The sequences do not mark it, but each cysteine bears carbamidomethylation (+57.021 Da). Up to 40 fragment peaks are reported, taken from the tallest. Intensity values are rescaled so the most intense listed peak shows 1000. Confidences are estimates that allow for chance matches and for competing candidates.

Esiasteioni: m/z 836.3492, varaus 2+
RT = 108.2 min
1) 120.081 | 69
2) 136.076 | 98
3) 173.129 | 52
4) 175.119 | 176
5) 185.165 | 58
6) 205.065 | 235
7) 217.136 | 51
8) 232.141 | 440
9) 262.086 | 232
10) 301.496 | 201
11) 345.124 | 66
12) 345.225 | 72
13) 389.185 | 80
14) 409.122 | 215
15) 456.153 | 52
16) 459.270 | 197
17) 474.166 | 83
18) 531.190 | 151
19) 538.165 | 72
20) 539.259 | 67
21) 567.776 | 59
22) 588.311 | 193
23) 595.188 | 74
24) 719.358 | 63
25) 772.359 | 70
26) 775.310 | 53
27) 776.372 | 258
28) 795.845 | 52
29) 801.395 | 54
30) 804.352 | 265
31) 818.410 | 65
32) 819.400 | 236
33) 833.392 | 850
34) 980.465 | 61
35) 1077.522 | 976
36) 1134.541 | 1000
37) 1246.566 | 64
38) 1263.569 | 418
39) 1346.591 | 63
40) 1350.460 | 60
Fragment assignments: 175.119 (y1 +R); 232.141 (y2 +G); 345.225 (y3 +I); 459.270 (y4 +N); 588.311 (y5 +E); 719.358 (y6 +M); 776.372 (y7 +G); 833.392 (y8 +G); 980.465 (y9 +F); 1077.522 (y10 +P); 539.259 (y10++); 1134.541 (y11 +G); 567.776 (y11++); 1263.569 (y12 +E); 205.065 (b2 +M[Oxidation]G); 262.086 (b3 +G); 409.122 (b4 +M[Oxidation]); 538.165 (b5 +E); 595.188 (b6 +G); 1246.566 (y12-NH3); 345.124 (b4-CH4SO); 474.166 (b5-CH4SO); 531.190 (b6-CH4SO); 775.310 (b8-CH4SO); 804.352 (parent-CH4SO++); 120.081 (F immonium)
Best hit: M[Oxidation]GGM[Oxidation]EGPFGGMENIGR, probability 0.99
Formula: C67H106N20O24S3 | Theoretical neutral mass: 1670.6851 Da | Intensity explained: 84% | Protein's organism: Gallus gallus

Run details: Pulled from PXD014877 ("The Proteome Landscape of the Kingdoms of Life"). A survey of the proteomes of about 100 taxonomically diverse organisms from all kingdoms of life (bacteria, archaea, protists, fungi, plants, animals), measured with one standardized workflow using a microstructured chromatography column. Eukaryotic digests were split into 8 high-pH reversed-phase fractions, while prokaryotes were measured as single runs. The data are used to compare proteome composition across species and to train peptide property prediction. Sample details: organism: Gallus gallus; fraction: high-pH fraction 7. Digestion of the proteins employed trypsin. Acquisition: HCD on Q Exactive.